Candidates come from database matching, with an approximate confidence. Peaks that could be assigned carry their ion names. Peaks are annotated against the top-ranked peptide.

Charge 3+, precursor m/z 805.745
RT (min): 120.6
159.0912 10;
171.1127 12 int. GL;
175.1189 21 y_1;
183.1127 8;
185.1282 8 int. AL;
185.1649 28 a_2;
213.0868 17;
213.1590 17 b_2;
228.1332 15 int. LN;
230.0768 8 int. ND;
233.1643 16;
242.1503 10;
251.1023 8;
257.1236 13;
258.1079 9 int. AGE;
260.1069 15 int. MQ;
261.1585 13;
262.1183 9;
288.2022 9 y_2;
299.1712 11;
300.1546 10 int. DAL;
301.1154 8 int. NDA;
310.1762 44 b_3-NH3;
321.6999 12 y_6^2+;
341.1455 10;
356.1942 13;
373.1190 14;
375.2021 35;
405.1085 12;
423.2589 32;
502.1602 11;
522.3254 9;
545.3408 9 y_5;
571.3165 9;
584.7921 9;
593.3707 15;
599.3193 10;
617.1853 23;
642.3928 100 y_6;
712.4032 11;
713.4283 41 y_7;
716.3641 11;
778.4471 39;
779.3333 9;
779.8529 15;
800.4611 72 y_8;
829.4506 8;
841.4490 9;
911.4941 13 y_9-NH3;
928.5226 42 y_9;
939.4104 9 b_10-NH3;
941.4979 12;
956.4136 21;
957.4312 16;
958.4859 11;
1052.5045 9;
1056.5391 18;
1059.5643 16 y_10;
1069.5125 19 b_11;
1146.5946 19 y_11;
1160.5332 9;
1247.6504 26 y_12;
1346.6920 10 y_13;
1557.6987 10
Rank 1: VLNDAGEADALVTSMQSAPSGLLR, 99%
PTMs: none
Molecular formula: C101H171N29O37S
Theoretical neutral mass: 2414.2111 Da
Intensity explained: 53%
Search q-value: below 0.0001
Protein: Transcriptional regulator, LysR family (SPO3592, Q5LMH1)
Observed mass: 2414.213 Da
Probably co-isolated: LFNLAGLEPDC(cam)EDYGQAVIYK (3+, m/z 805.72): b_2 261.1585, b_3 375.2021, y_3 423.2589, y_4 522.3254, y_7 778.4471, y_9 1056.5391

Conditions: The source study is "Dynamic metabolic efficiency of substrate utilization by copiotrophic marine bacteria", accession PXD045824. Species in the dataset: Alteromonas macleodii and Ruegeria pomeroyi DSS-3. The sample: strain: DSS-3; material: cells; medium: acetate. Protease for the digest: trypsin. MS/MS acquired on Orbitrap Fusion.